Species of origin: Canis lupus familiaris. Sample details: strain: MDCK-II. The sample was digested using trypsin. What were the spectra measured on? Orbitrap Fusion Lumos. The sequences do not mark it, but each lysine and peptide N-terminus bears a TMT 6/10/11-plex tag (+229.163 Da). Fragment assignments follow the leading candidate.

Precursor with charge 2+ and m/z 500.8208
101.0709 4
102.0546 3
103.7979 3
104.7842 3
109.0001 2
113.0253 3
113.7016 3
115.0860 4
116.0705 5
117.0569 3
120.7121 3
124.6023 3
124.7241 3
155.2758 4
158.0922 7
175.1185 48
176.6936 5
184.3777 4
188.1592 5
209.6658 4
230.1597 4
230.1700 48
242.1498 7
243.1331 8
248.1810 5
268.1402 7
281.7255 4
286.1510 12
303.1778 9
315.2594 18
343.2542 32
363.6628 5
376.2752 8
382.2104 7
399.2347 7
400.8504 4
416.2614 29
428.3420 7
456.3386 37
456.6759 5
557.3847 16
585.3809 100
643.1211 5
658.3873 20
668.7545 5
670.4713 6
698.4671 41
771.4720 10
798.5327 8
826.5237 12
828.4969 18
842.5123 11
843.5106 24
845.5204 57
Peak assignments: 175.1185 y1 | 303.1778 y3 | 416.2614 y4 | 658.3873 y6 | 343.2542 b1 | 456.3386 b2 | 585.3809 b3 | 698.4671 b4 | 826.5237 b6 | 158.0922 y1-17 | 286.1510 y3-17 | 399.2347 y4-17 | 315.2594 a1 | 428.3420 a2 | 557.3847 a3 | 670.4713 a4 | 798.5327 a6 | 242.1498 int(LAG) | 243.1331 int(LE) | 102.0546 E immonium | 230.1700 intact tag
Proposed peptide: LLELAGR - 85%; alternatively something unlisted - 15%
PTMs: only the fixed ones; Calculated mass: 999.6280 Da; Precursor mass error: -0.9 ppm; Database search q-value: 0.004; Order not shown by the fragments: A5-G6